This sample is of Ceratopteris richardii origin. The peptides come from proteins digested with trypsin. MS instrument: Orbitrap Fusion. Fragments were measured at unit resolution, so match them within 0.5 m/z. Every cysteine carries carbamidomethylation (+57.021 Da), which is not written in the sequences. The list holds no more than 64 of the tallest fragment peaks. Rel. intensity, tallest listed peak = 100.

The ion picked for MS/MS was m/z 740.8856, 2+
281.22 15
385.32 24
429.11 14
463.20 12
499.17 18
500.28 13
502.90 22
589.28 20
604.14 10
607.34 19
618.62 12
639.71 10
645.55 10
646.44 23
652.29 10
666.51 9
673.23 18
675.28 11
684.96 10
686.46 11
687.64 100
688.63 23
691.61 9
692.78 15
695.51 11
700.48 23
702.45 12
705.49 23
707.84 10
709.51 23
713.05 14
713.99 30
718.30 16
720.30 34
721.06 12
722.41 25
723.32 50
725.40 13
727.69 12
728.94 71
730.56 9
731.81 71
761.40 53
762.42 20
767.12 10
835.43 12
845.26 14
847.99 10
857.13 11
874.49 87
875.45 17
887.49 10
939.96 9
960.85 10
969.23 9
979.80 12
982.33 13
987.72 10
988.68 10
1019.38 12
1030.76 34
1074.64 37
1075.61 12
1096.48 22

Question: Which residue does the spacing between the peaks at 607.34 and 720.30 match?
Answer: The gap is 112.96, which matches leucine or isoleucine (L/I), residue mass 113.08.

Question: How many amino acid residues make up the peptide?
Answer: 13 residues.

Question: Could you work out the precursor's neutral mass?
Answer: Take the m/z, subtract 1.00728, multiply what remains by 2, and you get 1479.757 Da.

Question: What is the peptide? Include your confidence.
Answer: MGFASLIDFNPIR (prob. 0.99)

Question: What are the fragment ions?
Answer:
- 385.32: y3+
- 499.17: y4+
- 646.44: y5+
- 761.40: y6+
- 874.49: y7+
- 987.72: y8+
- 1074.64: y9+
- 607.34: b6+
- 720.30: b7+
- 835.43: b8+
- 1096.48: b10+
- 589.28: b6-H2O+
- 702.45: b7-H2O+
- 731.81: precursor-H2O++
- 762.42: y6+ iso1
- 875.45: y7+ iso1
- 1075.61: y9+ iso1